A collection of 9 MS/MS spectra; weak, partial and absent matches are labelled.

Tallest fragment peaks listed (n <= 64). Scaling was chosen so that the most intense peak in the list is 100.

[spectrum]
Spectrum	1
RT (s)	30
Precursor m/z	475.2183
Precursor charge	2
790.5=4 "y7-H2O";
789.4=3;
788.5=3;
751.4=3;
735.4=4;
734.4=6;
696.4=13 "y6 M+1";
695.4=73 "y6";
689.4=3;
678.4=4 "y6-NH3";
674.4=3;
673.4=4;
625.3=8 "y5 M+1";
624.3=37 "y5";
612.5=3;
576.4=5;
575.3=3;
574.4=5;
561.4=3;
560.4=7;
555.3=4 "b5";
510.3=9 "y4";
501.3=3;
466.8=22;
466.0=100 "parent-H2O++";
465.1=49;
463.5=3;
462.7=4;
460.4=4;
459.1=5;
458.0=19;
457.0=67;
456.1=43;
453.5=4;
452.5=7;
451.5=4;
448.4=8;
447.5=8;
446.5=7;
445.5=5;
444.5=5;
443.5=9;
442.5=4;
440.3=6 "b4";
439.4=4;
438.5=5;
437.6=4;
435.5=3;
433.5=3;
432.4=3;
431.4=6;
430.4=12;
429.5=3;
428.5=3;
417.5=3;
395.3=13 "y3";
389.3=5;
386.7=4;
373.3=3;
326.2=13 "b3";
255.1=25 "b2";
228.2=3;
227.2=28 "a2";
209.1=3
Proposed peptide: [+26.0157]-DLANDGYR (0.80)

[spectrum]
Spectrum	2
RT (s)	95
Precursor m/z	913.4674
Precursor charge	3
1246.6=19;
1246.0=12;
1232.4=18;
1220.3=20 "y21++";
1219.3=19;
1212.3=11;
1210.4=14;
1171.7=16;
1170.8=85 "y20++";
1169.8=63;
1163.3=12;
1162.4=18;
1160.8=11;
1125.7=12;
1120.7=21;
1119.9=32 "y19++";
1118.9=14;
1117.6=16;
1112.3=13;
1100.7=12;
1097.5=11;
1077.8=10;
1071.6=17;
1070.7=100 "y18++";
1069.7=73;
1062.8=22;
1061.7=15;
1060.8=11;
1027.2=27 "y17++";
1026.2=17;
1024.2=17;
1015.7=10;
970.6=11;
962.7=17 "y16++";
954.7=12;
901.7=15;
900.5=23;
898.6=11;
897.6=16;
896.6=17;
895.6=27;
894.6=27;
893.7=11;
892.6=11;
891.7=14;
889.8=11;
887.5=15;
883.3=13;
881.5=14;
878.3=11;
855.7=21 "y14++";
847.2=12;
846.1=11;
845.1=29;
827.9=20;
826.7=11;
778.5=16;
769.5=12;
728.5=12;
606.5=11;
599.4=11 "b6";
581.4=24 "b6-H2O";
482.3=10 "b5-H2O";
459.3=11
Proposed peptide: GELVTVSETLQQILDNHNYP[+15.9949]QPVK (0.15) or GELVTVSETLQQILDNHNYPQP[+15.9949]VK (0.15) or GELVTVSETLQQILDNH[+15.9949]NYPQPVK (0.10)

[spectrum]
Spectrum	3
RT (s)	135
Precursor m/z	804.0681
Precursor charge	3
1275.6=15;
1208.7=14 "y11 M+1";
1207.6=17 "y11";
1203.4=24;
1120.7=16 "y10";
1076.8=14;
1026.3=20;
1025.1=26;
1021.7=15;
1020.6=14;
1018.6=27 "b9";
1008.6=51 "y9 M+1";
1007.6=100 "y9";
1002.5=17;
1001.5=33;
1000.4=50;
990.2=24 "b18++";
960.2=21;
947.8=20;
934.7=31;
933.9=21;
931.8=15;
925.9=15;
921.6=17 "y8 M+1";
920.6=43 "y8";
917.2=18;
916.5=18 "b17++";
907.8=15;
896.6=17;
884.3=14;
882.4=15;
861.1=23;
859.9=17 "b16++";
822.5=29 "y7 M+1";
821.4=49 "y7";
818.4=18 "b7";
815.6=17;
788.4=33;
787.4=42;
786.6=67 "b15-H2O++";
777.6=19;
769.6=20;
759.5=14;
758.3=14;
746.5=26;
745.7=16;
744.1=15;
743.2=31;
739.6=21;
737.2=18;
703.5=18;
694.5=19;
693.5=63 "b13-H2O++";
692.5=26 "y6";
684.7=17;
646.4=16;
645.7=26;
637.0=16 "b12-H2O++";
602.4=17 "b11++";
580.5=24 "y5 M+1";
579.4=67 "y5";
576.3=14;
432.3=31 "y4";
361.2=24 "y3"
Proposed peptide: [+42.0106]-LAEGEEFTVGQSISVELFADVK (0.40)

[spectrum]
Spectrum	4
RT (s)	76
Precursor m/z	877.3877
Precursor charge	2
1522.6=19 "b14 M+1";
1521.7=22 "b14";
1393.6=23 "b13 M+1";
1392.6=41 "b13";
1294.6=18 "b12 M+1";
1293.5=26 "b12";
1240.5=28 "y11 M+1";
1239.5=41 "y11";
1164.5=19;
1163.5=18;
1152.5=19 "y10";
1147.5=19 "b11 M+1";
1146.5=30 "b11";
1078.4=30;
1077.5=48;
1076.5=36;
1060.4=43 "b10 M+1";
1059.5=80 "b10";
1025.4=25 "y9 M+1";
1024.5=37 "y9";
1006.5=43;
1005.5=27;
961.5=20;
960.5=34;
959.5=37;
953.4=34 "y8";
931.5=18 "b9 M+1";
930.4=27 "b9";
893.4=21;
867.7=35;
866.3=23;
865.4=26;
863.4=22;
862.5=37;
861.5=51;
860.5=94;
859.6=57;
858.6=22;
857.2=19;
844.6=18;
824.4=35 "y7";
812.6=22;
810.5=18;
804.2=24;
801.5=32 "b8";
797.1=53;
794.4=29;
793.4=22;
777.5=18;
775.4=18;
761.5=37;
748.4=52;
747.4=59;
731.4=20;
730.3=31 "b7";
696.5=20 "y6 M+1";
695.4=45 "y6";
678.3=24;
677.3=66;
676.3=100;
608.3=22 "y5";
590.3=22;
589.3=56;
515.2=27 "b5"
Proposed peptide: SQDLASQAEESFVEAE[+14.0157] (0.90)

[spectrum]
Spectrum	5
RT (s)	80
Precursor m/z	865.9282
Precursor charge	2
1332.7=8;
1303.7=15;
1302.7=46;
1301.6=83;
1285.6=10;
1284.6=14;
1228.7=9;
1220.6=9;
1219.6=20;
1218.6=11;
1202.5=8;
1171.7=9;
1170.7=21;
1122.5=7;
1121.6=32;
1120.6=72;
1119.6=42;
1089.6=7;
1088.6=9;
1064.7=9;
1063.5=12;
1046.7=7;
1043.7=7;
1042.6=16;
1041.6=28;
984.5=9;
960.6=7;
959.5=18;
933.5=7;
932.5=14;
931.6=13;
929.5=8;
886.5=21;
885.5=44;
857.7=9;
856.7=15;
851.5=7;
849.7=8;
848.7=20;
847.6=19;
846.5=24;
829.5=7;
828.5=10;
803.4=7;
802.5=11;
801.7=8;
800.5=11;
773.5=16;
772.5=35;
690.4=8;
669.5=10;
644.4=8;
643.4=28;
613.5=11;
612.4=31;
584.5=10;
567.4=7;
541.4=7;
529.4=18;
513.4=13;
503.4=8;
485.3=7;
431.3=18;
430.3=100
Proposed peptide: unassigned

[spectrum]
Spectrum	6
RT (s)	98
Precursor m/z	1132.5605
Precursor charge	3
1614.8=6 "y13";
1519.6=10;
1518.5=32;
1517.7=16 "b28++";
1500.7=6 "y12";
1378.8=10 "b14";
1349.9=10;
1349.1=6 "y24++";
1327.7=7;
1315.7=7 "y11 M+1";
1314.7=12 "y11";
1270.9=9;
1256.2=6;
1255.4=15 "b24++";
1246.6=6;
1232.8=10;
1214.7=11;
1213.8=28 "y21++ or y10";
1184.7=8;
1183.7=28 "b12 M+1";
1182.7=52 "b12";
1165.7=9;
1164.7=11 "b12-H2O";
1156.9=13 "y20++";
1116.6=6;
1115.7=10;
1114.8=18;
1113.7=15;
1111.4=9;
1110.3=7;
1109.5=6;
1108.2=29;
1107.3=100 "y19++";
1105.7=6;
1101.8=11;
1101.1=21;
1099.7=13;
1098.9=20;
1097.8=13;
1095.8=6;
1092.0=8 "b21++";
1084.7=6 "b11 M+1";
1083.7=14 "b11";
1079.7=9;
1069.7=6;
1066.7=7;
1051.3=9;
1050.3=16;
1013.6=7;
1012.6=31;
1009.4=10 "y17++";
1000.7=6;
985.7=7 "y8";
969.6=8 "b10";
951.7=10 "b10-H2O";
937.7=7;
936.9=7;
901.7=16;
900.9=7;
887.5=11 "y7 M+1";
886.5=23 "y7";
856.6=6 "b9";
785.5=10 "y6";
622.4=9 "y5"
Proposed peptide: AVVEGLEGTLNVPVSDTVNWTNNVTYM[+15.9949]LQSK isolated at M+1 (0.60) or AVVEGLEGTLNVPVSDTVN[+0.9840]WTNNVTYM[+15.9949]LQSK (0.20)

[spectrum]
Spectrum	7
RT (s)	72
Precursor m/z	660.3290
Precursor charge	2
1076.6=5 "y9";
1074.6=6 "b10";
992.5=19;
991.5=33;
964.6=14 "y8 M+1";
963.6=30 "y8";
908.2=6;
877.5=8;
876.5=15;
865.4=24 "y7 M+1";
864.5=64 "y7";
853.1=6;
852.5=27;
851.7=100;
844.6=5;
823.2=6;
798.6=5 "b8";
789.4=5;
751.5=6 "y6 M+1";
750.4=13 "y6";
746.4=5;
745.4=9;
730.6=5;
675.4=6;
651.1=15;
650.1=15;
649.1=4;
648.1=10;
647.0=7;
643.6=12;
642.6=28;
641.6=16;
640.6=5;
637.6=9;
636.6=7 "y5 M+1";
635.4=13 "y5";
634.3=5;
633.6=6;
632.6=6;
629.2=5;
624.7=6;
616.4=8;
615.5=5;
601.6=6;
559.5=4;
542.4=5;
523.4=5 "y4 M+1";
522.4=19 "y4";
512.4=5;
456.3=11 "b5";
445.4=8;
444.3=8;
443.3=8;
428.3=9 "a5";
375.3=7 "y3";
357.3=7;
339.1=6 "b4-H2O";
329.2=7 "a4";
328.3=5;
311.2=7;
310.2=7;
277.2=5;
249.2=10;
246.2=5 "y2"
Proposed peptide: AN[+0.9840]GLVNDIFEAR (0.95)

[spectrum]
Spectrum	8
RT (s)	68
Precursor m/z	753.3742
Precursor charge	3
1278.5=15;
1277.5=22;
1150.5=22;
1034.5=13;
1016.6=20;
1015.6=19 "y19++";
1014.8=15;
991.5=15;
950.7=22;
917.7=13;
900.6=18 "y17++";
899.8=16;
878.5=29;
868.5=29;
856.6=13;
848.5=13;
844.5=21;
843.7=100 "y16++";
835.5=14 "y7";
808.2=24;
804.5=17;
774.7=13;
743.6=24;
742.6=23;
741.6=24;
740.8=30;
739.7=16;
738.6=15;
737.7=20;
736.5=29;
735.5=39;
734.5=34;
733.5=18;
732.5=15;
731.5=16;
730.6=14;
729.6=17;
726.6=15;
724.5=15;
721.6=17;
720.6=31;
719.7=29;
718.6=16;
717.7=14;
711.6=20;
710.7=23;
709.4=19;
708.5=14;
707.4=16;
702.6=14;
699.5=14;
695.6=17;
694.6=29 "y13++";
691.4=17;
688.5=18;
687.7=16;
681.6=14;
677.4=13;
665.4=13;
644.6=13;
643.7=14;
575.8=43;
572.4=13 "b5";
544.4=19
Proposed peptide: IDETIAQ[+0.9840]VTGSAHVGNLYVNR (0.10) or IDETIAQVTGSAHVGNLYVNR isolated at M+1 (0.05) or IDETIAQVTGSAHVGNLYVN[+0.9840]R (0.05)

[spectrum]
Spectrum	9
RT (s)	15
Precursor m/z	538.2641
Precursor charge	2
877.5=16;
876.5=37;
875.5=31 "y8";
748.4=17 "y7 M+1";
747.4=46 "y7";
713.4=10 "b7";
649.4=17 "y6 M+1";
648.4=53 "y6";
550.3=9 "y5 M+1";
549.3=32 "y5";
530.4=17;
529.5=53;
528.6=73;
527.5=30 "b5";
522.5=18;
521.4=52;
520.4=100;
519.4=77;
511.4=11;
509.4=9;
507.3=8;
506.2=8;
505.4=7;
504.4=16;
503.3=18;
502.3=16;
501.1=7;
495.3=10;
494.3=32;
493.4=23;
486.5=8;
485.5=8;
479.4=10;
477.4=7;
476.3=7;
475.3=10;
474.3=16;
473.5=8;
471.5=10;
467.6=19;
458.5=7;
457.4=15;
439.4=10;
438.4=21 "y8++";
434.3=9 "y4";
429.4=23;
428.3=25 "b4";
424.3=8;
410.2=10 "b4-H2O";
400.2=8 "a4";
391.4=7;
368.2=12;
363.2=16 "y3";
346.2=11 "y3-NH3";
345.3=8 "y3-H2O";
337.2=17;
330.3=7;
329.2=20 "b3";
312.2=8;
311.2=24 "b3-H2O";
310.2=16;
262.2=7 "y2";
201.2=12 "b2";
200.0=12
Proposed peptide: AQ[+0.9840]QVVDATDK (0.55) or AQQ[+0.9840]VVDATDK (0.40)

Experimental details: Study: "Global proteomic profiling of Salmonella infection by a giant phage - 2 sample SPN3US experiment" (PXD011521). The digest was prepared with trypsin. MS/MS acquired on LTQ Orbitrap Velos. The fragment scans are low resolution (about ±0.5 m/z).